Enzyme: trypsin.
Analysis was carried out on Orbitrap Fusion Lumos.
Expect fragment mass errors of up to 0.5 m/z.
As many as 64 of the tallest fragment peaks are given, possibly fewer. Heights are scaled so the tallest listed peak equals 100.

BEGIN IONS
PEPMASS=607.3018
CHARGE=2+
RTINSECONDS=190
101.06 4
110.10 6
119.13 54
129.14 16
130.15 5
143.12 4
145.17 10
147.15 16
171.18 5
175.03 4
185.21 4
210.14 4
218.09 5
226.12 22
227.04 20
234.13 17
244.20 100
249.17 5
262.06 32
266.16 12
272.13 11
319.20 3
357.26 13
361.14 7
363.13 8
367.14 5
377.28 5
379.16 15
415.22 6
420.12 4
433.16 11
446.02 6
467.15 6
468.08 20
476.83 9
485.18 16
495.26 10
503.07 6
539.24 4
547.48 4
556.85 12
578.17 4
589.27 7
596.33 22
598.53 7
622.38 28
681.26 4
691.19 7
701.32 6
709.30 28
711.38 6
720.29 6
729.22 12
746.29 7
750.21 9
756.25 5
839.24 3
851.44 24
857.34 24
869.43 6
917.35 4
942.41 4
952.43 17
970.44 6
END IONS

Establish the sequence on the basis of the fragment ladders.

With m/z 607.3018 and charge 2+, the precursor has a neutral mass of 1212.589 Da.

y ladder, read from the C-terminal end, beginning with water plus a proton (19.018):
y1 147.15: +128.13 = K/Q
y2 244.20: +97.05 = P
y3 357.26: +113.06 = L/I
y4 485.18: +127.92 = K/Q
y5 622.38: +137.20 = H
y7 851.44: +229.06 = maybe D + N, or K/Q + T; order not shown
Last y -> MH+ (whole peptide): 362.16 = unidentified residues

From a start of one proton (1.007), the b ions read from the N-terminal end:
b2 262.06: +261.05 = maybe C(+57.02) + T, or F + N, or M(+15.99) + N; order not shown
b3 363.13: +101.07 = T
b? 729.22: +366.09 = unidentified residues
b? 857.34: +128.12 = K/Q
b? 970.44: +113.10 = L/I
Going from the last b ion to the whole peptide (MH+ minus water): 225.15 = maybe K/Q + P; order not shown

Result: [261.05]T[229.06]H(K/Q)LP(K/Q), incomplete where a mass is shown. Any L could be I.

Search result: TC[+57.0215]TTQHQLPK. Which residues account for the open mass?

TC[+57.0215] accounts for the 261.05 gap (calc. 261.078).
TQ accounts for the 229.06 gap (calc. 229.106).
Total: 1212.592 Da calculated, 1212.589 Da from the precursor.

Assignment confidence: 99%
Labelled peaks: 110.10 imm H | 129.14 y1-H2O | 147.15 y1 | 226.12 y2-H2O | 234.13 a2 | 244.20 y2 | 262.06 b2 | 357.26 y3 | 363.13 b3 | 476.83 y8^2+ or b8-H2O^2+ | 485.18 y4 | 556.85 y9^2+ | 622.38 y5 | 701.32 a6 | 711.38 b6-H2O | 729.22 b6 | 839.24 b7-H2O | 851.44 y7 | 857.34 b7 | 942.41 a8 | 952.43 y8 or b8-H2O | 970.44 b8